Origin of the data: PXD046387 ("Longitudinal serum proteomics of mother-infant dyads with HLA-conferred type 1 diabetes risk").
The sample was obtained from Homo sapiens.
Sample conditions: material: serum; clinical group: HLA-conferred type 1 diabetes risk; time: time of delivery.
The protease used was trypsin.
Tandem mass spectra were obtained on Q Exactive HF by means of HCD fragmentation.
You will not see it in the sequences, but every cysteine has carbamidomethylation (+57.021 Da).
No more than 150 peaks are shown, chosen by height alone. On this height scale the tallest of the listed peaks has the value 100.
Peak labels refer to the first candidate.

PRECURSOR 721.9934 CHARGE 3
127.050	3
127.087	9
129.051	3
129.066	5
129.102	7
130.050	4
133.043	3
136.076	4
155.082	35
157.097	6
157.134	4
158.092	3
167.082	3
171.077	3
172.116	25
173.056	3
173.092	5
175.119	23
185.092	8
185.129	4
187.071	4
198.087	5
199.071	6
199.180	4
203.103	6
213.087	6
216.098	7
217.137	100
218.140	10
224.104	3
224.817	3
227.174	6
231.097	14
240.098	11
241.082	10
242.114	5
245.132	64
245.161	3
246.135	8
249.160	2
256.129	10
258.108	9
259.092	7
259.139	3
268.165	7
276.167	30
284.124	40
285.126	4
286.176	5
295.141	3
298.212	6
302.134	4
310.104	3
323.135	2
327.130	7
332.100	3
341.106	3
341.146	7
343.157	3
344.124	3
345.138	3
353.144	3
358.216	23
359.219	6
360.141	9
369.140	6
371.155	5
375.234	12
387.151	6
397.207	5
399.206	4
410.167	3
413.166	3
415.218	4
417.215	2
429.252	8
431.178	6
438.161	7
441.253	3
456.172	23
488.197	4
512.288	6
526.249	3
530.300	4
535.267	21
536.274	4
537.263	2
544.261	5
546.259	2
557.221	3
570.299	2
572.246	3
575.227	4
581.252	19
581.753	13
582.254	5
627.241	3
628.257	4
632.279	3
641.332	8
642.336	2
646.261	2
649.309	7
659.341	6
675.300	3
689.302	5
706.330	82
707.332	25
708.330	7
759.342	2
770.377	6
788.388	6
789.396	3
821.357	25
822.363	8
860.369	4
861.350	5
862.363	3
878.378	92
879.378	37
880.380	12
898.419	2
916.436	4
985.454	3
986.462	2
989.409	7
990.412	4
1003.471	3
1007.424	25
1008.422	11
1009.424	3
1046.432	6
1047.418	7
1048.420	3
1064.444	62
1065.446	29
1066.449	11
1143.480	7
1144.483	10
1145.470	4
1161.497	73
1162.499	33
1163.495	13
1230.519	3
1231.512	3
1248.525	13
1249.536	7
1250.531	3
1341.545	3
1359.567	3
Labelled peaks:
175.119 y1
276.167 y2
375.234 y3
535.267 y4
649.309 y5
706.330 y6
821.357 y7
878.378 y8
1007.424 y9
1064.444 y10
1161.497 y11
581.252 y11++
1248.525 y12
245.132 b2
358.216 b3
429.252 b4
530.300 b5
659.341 b6
788.388 b7
1003.471 b9
158.092 y1-NH3
259.139 y2-NH3
632.279 y5-NH3
689.302 y6-NH3
860.369 y8-H2O
861.350 y8-NH3
431.178 y8-NH3++
989.409 y9-H2O
1046.432 y10-H2O
1047.418 y10-NH3
1143.480 y11-H2O
572.246 y11-H2O++
1230.519 y12-H2O
1231.512 y12-NH3
1359.567 y13-NH3
512.288 b5-H2O
641.332 b6-H2O
770.377 b7-H2O
217.137 a2
127.087 int. PG-CO
155.082 int. PG
157.097 int. SP-CO
157.134 int. LA-CO
167.082 int. SP-H2O
173.056 int. GD
173.092 int. AT
185.092 int. SP
185.129 int. LA
187.071 int. GE
198.087 int. QS-H2O
199.180 int. LL-CO
203.103 int. TE-CO
213.087 int. TE-H2O
216.098 int. QS
224.104 int. SPG-H2O
227.174 int. LL
231.097 int. TE
240.098 int. EQ-H2O
241.082 int. EE-H2O
242.114 int. SPG
258.108 int. EQ
259.092 int. EE
268.165 int. LAT-H2O
284.124 int. PGE
286.176 int. LAT
298.212 int. LLA
302.134 int. ATE
327.130 int. EQS-H2O
332.100 int. GNC
341.146 int. PGEG
345.138 int. EQS
360.141 int. TEE
369.140 int. EEQ-H2O
371.155 int. SPGE
387.151 int. EEQ
415.218 int. LATE
456.172 int. PGEGD
488.197 int. TEEQ
133.043 imm(C(cam))
218.140 a2 13C
246.135 b2 13C
285.126 int. PGE 13C
359.219 b3 13C
536.274 y4 13C
581.753 y11++ 13C
582.254 y11++ 13C2
642.336 b6-H2O 13C
707.332 y6 13C
708.330 y6 13C2
789.396 b7 13C
822.363 y7 13C
879.378 y8 13C
880.380 y8 13C2
990.412 y9-H2O 13C
1008.422 y9 13C
1009.424 y9 13C2
1048.420 y10-NH3 13C
1065.446 y10 13C
1066.449 y10 13C2
1144.483 y11-H2O 13C
1162.499 y11 13C
1163.495 y11 13C2
1249.536 y12 13C
1250.531 y12 13C2
Proposed peptides:
- MLLATEEQSPGEGDGNCVTR - 0.99
Molecular formula: C86H142N26O35S2
Monoisotopic mass: 2162.9572 Da
Mass error: +0.5 ppm
Explained intensity: 88%
Protein match: Ceruloplasmin (CP, P00450)
Termini: one end was not made by the enzyme
Order not shown by the fragments: M1-L2